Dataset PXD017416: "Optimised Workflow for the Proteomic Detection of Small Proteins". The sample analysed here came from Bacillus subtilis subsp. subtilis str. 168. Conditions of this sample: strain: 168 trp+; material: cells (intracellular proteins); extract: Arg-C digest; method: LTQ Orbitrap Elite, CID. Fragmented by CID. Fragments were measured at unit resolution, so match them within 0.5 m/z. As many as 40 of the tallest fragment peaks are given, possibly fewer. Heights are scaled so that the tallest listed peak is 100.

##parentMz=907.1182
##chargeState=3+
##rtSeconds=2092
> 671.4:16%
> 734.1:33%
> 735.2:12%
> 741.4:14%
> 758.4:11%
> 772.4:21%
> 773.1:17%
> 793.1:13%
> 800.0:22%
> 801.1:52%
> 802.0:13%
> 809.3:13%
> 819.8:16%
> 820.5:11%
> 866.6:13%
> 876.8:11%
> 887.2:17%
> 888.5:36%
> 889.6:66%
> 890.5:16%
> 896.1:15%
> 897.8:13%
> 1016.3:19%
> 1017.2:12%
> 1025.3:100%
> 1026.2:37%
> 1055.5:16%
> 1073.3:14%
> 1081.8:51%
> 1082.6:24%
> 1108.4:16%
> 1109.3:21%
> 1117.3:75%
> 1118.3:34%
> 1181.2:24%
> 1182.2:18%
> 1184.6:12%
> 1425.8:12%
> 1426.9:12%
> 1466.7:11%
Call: MNLKALPAIEGDHNLKNYEETYR (0.90)
Modified residues: none
Chemical formula: C119H187N33O38S
Intensity explained: 34%
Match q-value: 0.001
Source protein: Acetyl-coenzyme A synthetase (acsA, P39062)
Protein positions: 1-23
Order not fixed by the main ion series: M1-L3, P7-D12, H13-L15, K16-R23
Fragment annotation:
- 1466.7: y11
- 734.1: y11++
- 1025.3: y17++
- 1081.8: y18++ +L
- 1117.3: y19++ +A
- 1181.2: y20++ +K
- 671.4: b6
- 809.3: b15++